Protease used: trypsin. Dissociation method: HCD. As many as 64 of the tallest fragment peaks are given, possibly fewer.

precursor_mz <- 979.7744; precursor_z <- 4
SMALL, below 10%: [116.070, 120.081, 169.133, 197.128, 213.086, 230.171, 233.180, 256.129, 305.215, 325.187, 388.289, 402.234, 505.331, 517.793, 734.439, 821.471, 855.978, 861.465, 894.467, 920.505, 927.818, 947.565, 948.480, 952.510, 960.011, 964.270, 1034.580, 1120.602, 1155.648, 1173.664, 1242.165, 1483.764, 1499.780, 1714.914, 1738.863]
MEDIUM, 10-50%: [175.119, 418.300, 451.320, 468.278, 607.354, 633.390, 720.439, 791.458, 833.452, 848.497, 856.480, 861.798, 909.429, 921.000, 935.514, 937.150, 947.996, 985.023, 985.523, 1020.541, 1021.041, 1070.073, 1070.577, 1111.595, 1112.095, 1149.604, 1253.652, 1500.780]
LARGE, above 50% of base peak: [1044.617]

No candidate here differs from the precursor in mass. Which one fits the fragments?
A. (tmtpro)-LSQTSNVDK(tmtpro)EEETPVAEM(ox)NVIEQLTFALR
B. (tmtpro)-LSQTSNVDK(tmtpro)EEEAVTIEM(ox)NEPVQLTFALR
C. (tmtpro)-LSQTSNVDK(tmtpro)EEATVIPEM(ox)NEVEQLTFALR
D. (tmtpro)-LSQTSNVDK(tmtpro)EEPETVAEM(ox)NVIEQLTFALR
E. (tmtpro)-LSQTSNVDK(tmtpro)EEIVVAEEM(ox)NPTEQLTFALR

B, which is (tmtpro)-LSQTSNVDK(tmtpro)EEEAVTIEM(ox)NEPVQLTFALR. Matches (b and y ions) = 16 for A, 22 for B, 15 for C, 15 for D and 15 for E.

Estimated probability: 0.90
Peaks accounted for: immonium F = 120.081, PV-CO internal = 169.133, y1 = 175.119, PV internal = 197.128, tag ion = 305.215, PVQ internal = 325.187, b1 = 418.300, b2 = 505.331, y5 = 607.354, b3 = 633.390, y6 = 720.439, b4 = 734.439, b9^2 = 791.458, b5 = 821.471, y7 = 848.497, b10^2 = 855.978, b10^2+i = 856.480, b11^2 = 920.505, b11^2+i = 921.000, b6 = 935.514, y8 = 947.565, b12^2 = 985.023, b12^2+i = 985.523, b13^2 = 1020.541, b13^2+i = 1021.041, b7 = 1034.580, y9 = 1044.617, b14^2 = 1070.073, b14^2+i = 1070.577, b15-H2O^2 = 1111.595, b15-NH3^2 = 1112.095, b15^2 = 1120.602, b8 = 1149.604, y10-H2O = 1155.648, y10 = 1173.664, y13-CH4SO = 1499.780